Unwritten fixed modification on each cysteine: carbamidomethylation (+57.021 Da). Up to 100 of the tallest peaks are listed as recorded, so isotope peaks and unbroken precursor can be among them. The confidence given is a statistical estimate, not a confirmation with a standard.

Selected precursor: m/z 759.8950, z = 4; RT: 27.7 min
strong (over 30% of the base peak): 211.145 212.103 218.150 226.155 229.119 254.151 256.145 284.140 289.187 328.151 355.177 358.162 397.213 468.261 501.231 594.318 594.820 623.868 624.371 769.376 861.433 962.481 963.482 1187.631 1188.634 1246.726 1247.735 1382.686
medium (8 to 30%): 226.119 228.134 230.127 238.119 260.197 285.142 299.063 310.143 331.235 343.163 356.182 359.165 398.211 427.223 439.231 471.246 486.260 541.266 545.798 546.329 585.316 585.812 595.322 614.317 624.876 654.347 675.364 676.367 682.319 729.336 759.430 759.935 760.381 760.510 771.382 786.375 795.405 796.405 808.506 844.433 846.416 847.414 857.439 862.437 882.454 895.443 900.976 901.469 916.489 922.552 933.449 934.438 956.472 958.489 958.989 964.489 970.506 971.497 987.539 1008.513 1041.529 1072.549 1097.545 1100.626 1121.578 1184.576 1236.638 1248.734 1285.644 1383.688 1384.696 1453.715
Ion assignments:
  211.145 b2
  218.150 y2
  289.187 y3
  310.143 internal PTE-H2O
  328.151 internal PTE
  343.163 internal EVN
  355.177 internal PWA
  356.182 internal PWA isotope
  427.223 internal PTEV
  468.261 b4
  486.260 internal DIKE
  501.231 internal KEQD
  541.266 internal PTEVN
  545.798 y11²⁺
  546.329 y6
  585.316 y12-H2O²⁺
  585.812 y12-H2O²⁺ isotope
  594.318 y12²⁺
  594.820 y12²⁺ isotope
  595.322 y12²⁺ 2nd isotope
  654.347 internal PTEVNI
  675.364 y7
  676.367 y7 isotope
  682.319 internal PWAPTE
  771.382 y15-H2O²⁺
  795.405 b7
  796.405 b7 isotope
  844.433 y16²⁺
  861.433 y9
  862.437 y9 isotope
  900.976 y17²⁺
  958.489 y18²⁺
  958.989 y18²⁺ isotope
  962.481 y10
  963.482 y10 isotope
  964.489 y10 2nd isotope
  1008.513 b9
  1072.549 y11-H2O
  1121.578 b10
  1187.631 y12
  1188.634 y12 isotope
  1236.638 b11
  1285.644 y13-NH3
  1453.715 y27-NH3²⁺
Best candidate: LPWAPTEVNIDIKEQDPKTGEEGSIAAK
Assignment confidence: 0.99
Modifications: none
Elemental formula: C134H214N34O46
Error: +1.9 ppm
Intensity explained: 45%
Bonds covered: 15 of 27
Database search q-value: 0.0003
Residues the ladder does not order: L1-P2, W3-A4, P5-E7, V8-N9, K13-D16, G20-E21, G23-I25, A27-K28
Further peaks fit a co-eluting peptide: DLEILSPAGHSPPSP (2+, m/z 758.89): b2 229.119, b3 358.162, b4 471.246, y9 846.416, y10 933.449

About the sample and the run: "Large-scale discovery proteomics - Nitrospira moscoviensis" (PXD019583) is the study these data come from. The biological source of the sample is Nitrospira moscoviensis. Sample details: strain: M-1; genome: NZ_CP011801.1; material: cells; medium: NOB mineral salts medium with nitrite; setting: membrane bioreactor, steady state; extract: membrane protein fraction (DDM solubilised). Digestion was done with trypsin. The peptides were measured on Q Exactive.